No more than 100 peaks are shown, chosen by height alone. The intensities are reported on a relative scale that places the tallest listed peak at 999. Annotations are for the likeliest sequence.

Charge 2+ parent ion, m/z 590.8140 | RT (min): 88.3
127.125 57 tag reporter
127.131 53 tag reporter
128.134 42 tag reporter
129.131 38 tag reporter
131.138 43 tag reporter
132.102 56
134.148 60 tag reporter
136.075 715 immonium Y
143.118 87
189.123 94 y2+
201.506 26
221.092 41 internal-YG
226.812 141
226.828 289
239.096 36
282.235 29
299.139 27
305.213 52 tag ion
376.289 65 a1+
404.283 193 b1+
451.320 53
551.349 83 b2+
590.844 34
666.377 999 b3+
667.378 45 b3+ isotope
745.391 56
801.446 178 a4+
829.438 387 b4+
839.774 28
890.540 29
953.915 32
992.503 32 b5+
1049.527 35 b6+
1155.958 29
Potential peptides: {"(+304.21)-VFDYYGL": "99%"}
Modified residues: a TMTpro tag on the N-terminus; Monoisotopic mass: 1179.6137 Da; Intensity explained: 77%; Taxon: Bdellovibrio bacteriovorus; Neutral mass: 1179.613 Da

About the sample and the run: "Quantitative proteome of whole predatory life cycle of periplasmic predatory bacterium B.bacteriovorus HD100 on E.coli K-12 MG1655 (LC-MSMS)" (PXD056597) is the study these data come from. The sample was obtained from Bdellovibrio bacteriovorus HD100. Conditions of this sample: strain: HD100 and K-12 MG1655; material: cell pellet; genotype: wild type; medium: Ca/HEPES buffer. The proteins underwent trypsin digestion. These spectra were measured on Orbitrap Fusion Lumos.